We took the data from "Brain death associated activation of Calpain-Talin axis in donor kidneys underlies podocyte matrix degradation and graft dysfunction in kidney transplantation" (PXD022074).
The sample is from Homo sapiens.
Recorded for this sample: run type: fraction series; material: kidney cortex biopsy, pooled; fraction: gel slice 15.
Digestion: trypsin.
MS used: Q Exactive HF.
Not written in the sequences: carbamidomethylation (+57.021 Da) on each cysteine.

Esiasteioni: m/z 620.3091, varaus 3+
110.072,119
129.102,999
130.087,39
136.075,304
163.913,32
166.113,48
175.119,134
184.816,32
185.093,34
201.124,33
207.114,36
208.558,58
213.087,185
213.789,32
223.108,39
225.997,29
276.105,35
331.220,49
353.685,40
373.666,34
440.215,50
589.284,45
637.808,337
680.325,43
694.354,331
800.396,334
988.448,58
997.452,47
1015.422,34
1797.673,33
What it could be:
  KMPDLPGAVDEPYDRR, probability 0.90
Modified residues: none; Mass error: +0.6 ppm; Cleavages seen: 7 of 15; Source protein: Kynurenine--oxoglutarate transaminase 1 (KYAT1, Q16773); Location: 350-365; Organism: Homo sapiens; Precursor neutral mass: 1857.905 Da; Order not fixed by the main ion series: K1-M2, P3-D4, G7-E11, P12-D14
Ion assignments:
110.072,119 (?)
129.102,999 (?)
130.087,39 (?)
136.075,304 (Y immonium)
163.913,32 (?)
166.113,48 (y2(2+))
175.119,134 (y1)
184.816,32 (?)
185.093,34 (int(PD-CO))
201.124,33 (?)
207.114,36 (?)
208.558,58 (?)
213.087,185 (int(PD))
213.789,32 (?)
223.108,39 (?)
225.997,29 (?)
276.105,35 (?)
331.220,49 (y2)
353.685,40 (y5(2+))
373.666,34 (?)
440.215,50 (int(PGAVD))
589.284,45 (y10(2+))
637.808,337 (y11(2+))
680.325,43 (?)
694.354,331 (y12(2+))
800.396,334 (y14(2+))
988.448,58 (?)
997.452,47 (?)
1015.422,34 (?)
1797.673,33 (?)